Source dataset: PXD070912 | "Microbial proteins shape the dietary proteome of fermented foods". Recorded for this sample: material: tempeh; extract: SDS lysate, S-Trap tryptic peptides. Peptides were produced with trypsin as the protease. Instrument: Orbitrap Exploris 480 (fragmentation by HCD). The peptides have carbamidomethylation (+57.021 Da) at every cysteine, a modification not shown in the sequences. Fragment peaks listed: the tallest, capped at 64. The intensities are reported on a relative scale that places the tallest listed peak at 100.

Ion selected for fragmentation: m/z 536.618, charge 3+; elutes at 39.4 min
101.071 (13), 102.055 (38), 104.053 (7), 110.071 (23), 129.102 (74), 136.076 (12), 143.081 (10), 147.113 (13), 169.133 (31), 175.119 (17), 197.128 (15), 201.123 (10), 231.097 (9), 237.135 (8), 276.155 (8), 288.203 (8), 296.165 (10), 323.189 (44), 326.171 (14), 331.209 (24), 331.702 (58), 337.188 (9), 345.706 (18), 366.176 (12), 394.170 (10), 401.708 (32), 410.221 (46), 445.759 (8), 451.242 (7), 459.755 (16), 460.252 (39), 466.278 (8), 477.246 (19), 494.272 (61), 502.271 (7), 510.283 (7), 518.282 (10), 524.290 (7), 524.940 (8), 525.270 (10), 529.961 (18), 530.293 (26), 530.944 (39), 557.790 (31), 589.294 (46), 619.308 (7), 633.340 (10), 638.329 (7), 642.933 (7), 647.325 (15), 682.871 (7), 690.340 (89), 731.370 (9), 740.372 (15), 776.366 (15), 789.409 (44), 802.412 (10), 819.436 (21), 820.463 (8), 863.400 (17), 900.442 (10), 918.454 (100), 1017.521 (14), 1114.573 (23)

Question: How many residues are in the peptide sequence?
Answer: Number of residues: 14.

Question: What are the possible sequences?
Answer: KEVHPVEVTEEGVR [0.99]

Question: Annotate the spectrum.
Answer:
102.06 imm E
110.07 imm H
169.13 internal PV-CO
175.12 y1
197.13 internal PV
201.12 internal VT
231.10 internal TE
237.14 internal VH
296.17 b5²⁺
326.17 internal PVE
331.21 y3
337.19 b6-NH3²⁺
366.18 internal EVH
401.71 b7-NH3²⁺
410.22 b7²⁺
451.24 b8-NH3²⁺
459.76 b8²⁺
460.25 y4
466.28 a4
477.25 b4-NH3
494.27 b4
510.28 b9²⁺
530.94 parent-NH3³⁺
557.79 y10²⁺
589.29 y5
690.34 y6
731.37 y13-H2O²⁺
740.37 y13²⁺
789.41 y7
802.41 b7-NH3
819.44 b7
900.44 y8-H2O
918.45 y8
1017.52 y9
1114.57 y10

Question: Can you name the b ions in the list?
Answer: b4, b5, b7, b8 and b9.

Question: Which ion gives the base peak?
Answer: The ion y8 accounts for m/z 918.454: the last 8 residues (EVTEEGVR), charge 1+.

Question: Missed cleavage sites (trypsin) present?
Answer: 1, C-terminal to K1.